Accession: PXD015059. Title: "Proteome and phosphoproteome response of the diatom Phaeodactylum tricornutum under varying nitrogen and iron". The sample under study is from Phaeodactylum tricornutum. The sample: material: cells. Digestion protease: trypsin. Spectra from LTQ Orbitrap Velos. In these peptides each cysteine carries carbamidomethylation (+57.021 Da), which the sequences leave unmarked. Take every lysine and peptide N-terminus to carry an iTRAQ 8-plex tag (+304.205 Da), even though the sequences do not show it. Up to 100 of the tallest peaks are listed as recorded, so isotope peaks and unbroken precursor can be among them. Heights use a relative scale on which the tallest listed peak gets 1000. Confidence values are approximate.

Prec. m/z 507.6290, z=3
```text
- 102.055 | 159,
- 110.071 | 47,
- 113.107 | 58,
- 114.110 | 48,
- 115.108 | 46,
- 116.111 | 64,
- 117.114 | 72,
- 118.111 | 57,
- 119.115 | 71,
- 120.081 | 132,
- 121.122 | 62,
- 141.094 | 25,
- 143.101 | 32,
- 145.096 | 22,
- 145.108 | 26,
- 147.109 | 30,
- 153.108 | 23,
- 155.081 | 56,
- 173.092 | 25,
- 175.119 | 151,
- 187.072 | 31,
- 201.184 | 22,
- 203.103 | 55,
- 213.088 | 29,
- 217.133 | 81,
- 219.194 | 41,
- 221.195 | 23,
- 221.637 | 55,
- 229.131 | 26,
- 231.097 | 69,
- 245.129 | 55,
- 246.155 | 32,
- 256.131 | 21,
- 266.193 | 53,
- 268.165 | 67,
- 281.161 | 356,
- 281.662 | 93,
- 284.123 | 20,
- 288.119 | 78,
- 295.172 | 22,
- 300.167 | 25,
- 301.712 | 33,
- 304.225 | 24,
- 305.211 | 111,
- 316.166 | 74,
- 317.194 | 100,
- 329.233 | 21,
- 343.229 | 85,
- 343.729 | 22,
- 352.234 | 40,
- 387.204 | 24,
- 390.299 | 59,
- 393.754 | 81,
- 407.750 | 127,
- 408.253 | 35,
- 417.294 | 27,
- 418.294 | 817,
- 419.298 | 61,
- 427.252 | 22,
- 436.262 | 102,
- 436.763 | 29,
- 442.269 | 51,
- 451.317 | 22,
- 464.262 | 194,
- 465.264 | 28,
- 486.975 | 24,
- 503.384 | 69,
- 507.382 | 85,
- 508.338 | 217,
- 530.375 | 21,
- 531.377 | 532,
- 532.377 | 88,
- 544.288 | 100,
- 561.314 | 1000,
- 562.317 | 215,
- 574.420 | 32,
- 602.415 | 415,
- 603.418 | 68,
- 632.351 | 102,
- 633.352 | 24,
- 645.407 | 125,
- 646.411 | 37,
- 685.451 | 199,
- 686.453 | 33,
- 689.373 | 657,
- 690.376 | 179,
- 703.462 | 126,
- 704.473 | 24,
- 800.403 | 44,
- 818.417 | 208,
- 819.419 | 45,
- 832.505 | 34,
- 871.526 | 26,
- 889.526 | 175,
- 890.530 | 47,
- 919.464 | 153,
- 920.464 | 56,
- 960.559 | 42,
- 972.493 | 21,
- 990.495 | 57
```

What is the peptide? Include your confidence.
LLATEGAPFAAR (confidence 99%)

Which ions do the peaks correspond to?
102.055 [imm(E)]; 113.107 [reporter ion]; 114.110 [reporter ion]; 115.108 [reporter ion]; 116.111 [reporter ion]; 117.114 [reporter ion]; 118.111 [reporter ion]; 119.115 [reporter ion]; 121.122 [reporter ion]; 145.096 [AT-CO internal]; 155.081 [AT-H2O internal]; 173.092 [AT internal]; 175.119 [y1]; 187.072 [EG internal]; 203.103 [TE-CO internal]; 213.088 [TE-H2O internal]; 217.133 [PF-CO internal]; 229.131 [y2-NH3]; 231.097 [TE internal]; 245.129 [PF internal]; 246.155 [y2]; 281.161 [y5++]; 281.662 [y5++ iso1]; 288.119 [TEG internal]; 300.167 [y3-NH3]; 305.211 [intact tag]; 316.166 [APF internal]; 317.194 [y3]; 387.204 [APFA internal]; 390.299 [a1]; 418.294 [b1]; 419.298 [b1 iso1]; 464.262 [y4]; 465.264 [y4 iso1]; 503.384 [a2]; 531.377 [b2]; 532.377 [b2 iso1]; 544.288 [y5-NH3]; 561.314 [y5]; 562.317 [y5 iso1]; 574.420 [a3]; 602.415 [b3]; 603.418 [b3 iso1]; 632.351 [y6]; 633.352 [y6 iso1]; 685.451 [b4-H2O]; 686.453 [b4-H2O iso1]; 689.373 [y7]; 690.376 [y7 iso1]; 703.462 [b4]; 800.403 [y8-H2O]; 818.417 [y8]; 819.419 [y8 iso1]; 832.505 [b5]; 871.526 [b6-H2O]; 889.526 [b6]; 890.530 [b6 iso1]; 919.464 [y9]; 920.464 [y9 iso1]; 960.559 [b7]; 972.493 [y10-H2O]; 990.495 [y10]

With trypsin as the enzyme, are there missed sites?
Count: 0.